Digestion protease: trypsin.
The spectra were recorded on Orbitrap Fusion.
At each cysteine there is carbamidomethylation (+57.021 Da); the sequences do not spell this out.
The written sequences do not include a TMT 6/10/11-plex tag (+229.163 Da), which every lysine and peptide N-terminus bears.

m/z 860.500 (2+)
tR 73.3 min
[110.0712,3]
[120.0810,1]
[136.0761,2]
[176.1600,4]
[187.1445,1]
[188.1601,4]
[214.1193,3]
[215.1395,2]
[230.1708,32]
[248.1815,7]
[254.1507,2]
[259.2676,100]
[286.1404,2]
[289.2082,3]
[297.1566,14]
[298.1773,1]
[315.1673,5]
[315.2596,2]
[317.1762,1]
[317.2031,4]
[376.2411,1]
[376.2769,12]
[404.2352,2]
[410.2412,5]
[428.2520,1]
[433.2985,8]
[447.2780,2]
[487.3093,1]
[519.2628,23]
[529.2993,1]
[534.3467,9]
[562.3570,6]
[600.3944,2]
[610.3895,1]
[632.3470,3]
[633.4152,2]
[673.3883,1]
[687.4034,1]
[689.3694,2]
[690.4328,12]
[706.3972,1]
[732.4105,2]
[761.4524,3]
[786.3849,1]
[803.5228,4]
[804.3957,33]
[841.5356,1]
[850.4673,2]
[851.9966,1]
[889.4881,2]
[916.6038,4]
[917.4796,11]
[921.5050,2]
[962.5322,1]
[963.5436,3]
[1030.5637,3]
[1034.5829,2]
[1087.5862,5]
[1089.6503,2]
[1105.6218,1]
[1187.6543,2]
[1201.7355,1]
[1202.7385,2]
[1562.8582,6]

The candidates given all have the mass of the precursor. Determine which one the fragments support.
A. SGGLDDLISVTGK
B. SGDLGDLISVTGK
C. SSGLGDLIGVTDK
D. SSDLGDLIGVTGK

D

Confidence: near certain, 99%
Ions assigned:
ion	m/z
y1	376.2769
y2	433.2985
y3	534.3467
y4	633.4152
y5	690.4328
y6	803.5228
y7	916.6038
y10	1201.7355
b1	317.2031
b2	404.2352
b3	519.2628
b4	632.3470
b5	689.3694
b6	804.3957
b7	917.4796
b8	1030.5637
b9	1087.5862
b6-H2O	786.3849
a1	289.2082
a2	376.2411
a7	889.4881
int DLG	286.1404
int GVTG	315.1673
tag ion	230.1708
y10 isotope	1202.7385